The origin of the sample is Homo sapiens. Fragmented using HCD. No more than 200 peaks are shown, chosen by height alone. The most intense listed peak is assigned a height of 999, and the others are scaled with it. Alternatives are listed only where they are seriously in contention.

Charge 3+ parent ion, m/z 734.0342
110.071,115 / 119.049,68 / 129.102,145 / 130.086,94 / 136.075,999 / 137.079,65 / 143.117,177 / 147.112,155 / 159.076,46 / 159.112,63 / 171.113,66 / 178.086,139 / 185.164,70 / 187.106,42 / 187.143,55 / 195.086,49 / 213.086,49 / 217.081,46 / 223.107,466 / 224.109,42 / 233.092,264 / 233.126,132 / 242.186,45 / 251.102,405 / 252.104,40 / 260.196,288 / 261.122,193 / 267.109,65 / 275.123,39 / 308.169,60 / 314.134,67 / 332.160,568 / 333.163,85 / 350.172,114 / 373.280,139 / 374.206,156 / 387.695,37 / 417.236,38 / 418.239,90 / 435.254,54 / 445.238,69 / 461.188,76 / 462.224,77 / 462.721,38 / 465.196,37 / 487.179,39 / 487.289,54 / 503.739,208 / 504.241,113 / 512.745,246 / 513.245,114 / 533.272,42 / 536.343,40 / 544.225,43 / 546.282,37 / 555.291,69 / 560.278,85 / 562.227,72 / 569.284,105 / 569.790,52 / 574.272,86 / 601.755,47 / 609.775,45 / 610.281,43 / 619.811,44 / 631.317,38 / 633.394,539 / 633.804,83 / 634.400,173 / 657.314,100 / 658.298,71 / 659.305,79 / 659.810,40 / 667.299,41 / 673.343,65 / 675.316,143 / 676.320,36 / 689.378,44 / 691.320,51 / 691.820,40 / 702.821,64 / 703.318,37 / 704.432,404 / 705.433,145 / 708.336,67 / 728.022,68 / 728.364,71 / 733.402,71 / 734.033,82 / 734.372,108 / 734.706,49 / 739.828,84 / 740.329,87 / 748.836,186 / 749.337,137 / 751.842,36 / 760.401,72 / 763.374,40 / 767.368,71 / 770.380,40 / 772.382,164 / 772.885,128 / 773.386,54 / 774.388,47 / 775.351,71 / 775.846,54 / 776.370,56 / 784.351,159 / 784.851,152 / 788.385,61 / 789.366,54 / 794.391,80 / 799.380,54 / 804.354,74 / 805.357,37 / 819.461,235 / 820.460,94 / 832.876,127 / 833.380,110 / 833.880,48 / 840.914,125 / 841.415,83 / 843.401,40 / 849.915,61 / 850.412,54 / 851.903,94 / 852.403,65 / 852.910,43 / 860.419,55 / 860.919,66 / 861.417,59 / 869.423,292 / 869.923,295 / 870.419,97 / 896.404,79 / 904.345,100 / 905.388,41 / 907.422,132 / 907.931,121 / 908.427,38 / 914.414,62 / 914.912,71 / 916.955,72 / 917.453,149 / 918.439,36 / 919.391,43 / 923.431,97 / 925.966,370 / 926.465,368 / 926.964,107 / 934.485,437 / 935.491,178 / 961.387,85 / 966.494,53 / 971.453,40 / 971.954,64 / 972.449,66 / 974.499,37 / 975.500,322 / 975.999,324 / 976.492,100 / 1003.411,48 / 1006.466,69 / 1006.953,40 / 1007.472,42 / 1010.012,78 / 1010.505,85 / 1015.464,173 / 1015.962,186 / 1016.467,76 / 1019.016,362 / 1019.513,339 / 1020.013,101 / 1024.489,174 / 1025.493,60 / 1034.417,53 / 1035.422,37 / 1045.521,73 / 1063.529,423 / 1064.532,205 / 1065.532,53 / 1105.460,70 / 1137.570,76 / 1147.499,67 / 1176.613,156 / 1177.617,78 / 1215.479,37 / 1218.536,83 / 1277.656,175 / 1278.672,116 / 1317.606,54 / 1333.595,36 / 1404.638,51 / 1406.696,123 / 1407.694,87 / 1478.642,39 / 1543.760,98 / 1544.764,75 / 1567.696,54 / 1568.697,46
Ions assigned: [(147.112, "y1"), (260.196, "y2"), (373.280, "y3"), (187.143, "y3 2+"), (536.343, "y4"), (633.394, "y5"), (704.432, "y6"), (819.461, "y7"), (934.485, "y8"), (1063.529, "y9"), (1176.613, "y10"), (1277.656, "y11"), (1406.696, "y12"), (1543.760, "y13"), (772.382, "y13 2+"), (840.914, "y14 2+"), (869.423, "y15 2+"), (925.966, "y16 2+"), (975.500, "y17 2+"), (1019.016, "y18 2+"), (251.102, "b2"), (350.172, "b3"), (794.391, "b7"), (923.431, "b8"), (462.224, "b8 2+"), (1024.489, "b9"), (512.745, "b9 2+"), (1137.570, "b10"), (569.284, "b10 2+"), (633.804, "b11 2+"), (691.320, "b12 2+"), (748.836, "b13 2+"), (1567.696, "b14"), (784.351, "b14 2+"), (832.876, "b15 2+"), (914.414, "b16 2+"), (129.102, "y1-H2O"), (130.086, "y1-NH3"), (242.186, "y2-H2O"), (917.453, "y8-NH3"), (1045.521, "y9-H2O"), (763.374, "y13-H2O 2+"), (860.419, "y15-H2O 2+"), (860.919, "y15-NH3 2+"), (916.955, "y16-H2O 2+"), (966.494, "y17-H2O 2+"), (1010.012, "y18-H2O 2+"), (233.092, "b2-H2O"), (332.160, "b3-H2O"), (445.238, "b4-H2O"), (1006.466, "b9-H2O"), (503.739, "b9-H2O 2+"), (560.278, "b10-H2O 2+"), (1478.642, "b13-H2O"), (739.828, "b13-H2O 2+"), (775.351, "b14-H2O 2+"), (223.107, "a2"), (728.022, "parent-H2O 3+"), (734.033, "parent 3+"), (143.117, "internal IG-CO"), (159.112, "internal SV-CO"), (171.113, "internal IG"), (187.106, "internal SV"), (195.086, "internal GH"), (233.126, "internal PY-CO"), (261.122, "internal PY"), (267.109, "internal HE"), (275.123, "internal HH"), (308.169, "internal IGH"), (374.206, "internal PYI"), (461.188, "internal GHHE"), (487.289, "internal PYIL"), (110.071, "imm. H"), (136.075, "imm. Y"), (137.079, "imm. Y isotope"), (224.109, "a2 isotope"), (252.104, "b2 isotope"), (333.163, "b3-H2O isotope"), (462.721, "b8 2+ isotope"), (504.241, "b9-H2O 2+ isotope"), (513.245, "b9 2+ isotope"), (569.790, "b10 2+ isotope"), (634.400, "y5 isotope"), (691.820, "b12 2+ isotope"), (705.433, "y6 isotope"), (734.372, "parent 3+ isotope"), (734.706, "parent 3+ 2nd isotope"), (740.329, "b13-H2O 2+ isotope"), (749.337, "b13 2+ isotope"), (772.885, "y13 2+ isotope"), (773.386, "y13 2+ 2nd isotope"), (775.846, "b14-H2O 2+ isotope"), (784.851, "b14 2+ isotope"), (820.460, "y7 isotope"), (833.380, "b15 2+ isotope"), (833.880, "b15 2+ 2nd isotope"), (841.415, "y14 2+ isotope"), (861.417, "y15-NH3 2+ isotope"), (869.923, "y15 2+ isotope"), (870.419, "y15 2+ 2nd isotope"), (914.912, "b16 2+ isotope"), (926.465, "y16 2+ isotope"), (926.964, "y16 2+ 2nd isotope"), (935.491, "y8 isotope"), (975.999, "y17 2+ isotope"), (1007.472, "b9-H2O isotope"), (1010.505, "y18-H2O 2+ isotope"), (1019.513, "y18 2+ isotope"), (1020.013, "y18 2+ 2nd isotope"), (1025.493, "b9 isotope"), (1064.532, "y9 isotope"), (1065.532, "y9 2nd isotope"), (1177.617, "y10 isotope"), (1407.694, "y12 isotope"), (1544.764, "y13 isotope"), (1568.697, "b14 isotope")]
Proposed peptide: YSVIGHHETLEDDAPYILK
Reliability: 99%
Not ruled out: none
Mods: none
Error: -1.8 ppm
Intensity explained: 76%
Order not fixed by the main ion series: none